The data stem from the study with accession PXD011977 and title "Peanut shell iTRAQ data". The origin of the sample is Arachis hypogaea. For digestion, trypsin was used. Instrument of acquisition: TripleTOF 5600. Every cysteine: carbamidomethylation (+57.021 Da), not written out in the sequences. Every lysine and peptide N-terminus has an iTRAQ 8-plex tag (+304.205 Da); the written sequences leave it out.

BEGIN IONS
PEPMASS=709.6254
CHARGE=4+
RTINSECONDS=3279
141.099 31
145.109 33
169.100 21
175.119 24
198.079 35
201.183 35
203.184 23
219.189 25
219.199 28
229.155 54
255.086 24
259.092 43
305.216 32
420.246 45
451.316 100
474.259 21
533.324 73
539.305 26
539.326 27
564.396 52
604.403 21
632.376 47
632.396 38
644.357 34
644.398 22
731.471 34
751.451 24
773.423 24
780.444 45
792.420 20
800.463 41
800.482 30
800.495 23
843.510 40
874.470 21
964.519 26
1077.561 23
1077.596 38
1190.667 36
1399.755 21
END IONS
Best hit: SFLQFLNSVEPGPGVDAEGIEVAR
Probability correct: 60%
Runners-up: another sequence or form, 40%
Interpreted peaks: 175.119 y1, 474.259 y4, 644.357 y6, 539.305 b2, 780.444 b4